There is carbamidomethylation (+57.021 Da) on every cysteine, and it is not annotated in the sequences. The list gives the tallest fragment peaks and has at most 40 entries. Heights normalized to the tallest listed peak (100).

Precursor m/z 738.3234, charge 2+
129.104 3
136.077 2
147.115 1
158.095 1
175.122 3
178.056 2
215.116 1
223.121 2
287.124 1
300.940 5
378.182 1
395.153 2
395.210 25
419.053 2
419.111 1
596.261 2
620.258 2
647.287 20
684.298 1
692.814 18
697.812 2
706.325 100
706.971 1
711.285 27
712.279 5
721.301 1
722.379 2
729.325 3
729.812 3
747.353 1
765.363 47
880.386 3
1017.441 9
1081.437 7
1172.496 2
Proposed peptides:
* M(+15.99)RYEDPTGDYGR [90%]
Modified residues: oxidation on M1 | Chemical formula: C61H90N18O23S | Calculated monoisotopic mass: 1474.6147 Da | Error: +11.9 ppm | Share of listed intensity explained: 84% | Bond coverage: 5 of 11 | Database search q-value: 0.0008 | Stretches of unproven order: M1-R2, Y3-E4, P6-D9, Y10-G11
Fragment annotation:
706.33 precursor-CH4SO++
765.36 y7
711.29 b5
395.21 y3
647.29 b5-CH4SO
1017.44 b9-CH4SO
1081.44 b9
175.12 y1
729.81 precursor-NH3++
729.33 precursor-H2O++
880.39 y8
1172.50 y10
136.08 immonium Y
596.26 b4
747.35 y7-H2O
158.10 y1-NH3
378.18 y3-NH3
287.12 b2-NH3
215.12 y2-NH3

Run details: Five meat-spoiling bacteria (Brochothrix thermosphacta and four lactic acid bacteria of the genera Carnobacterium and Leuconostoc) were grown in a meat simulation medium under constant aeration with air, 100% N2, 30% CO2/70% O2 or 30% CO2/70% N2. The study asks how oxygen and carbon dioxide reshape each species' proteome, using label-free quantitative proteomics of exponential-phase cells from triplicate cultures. Sample conditions: material: bacterial cells; medium: meat simulation medium; time: exponential growth phase. The sample was digested using trypsin. The peptide ions were fragmented by HCD; the mass spectrometer was Q Exactive HF-X.